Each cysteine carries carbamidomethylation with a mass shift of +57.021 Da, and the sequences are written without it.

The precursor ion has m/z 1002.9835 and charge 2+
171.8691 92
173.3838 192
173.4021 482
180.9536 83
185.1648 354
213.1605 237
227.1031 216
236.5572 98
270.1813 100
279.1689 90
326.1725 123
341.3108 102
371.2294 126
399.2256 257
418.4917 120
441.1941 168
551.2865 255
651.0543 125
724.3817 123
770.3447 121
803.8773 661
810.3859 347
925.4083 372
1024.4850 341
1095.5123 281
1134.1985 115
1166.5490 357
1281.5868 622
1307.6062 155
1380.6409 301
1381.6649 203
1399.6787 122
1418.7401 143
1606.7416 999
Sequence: LVGEPEVDAAVDCVGFEAK
Confidence: 0.99
Calculated monoisotopic mass: 2003.9510 Da
Explained intensity: 72%
Backbone bonds with an ion: 11 of 18
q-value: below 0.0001
From protein: Glutathione-independent formaldehyde dehydrogenase (fdhA, A0A0D8FW21)
Organism: Ferrimicrobium acidiphilum
Termini: one end was not made by the enzyme
Order taken from the database: L1-V2, P5-E6, C13-V14, G15-K19
Fragment annotation: 185.1648 [a2], 213.1605 [b2], 227.1031 [internal EP], 270.1813 [b3], 326.1725 [internal PEV], 371.2294 [a4], 399.2256 [b4], 551.2865 [y5], 724.3817 [b7], 803.8773 [y15^2], 810.3859 [y7], 925.4083 [y8], 1024.4850 [y9], 1095.5123 [y10], 1166.5490 [y11], 1281.5868 [y12], 1380.6409 [y13], 1606.7416 [y15]

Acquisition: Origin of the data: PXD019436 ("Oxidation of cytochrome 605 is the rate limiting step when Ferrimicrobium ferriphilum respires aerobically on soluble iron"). The sample was sourced from Ferrimicrobium acidiphilum DSM 19497. Recorded for this sample: run type: fraction series; strain: DSM 19497; material: cells; fraction: basic reverse phase fraction 06. Peptides were produced with trypsin as the protease. Acquisition details: instrument Orbitrap Fusion, fragmentation HCD.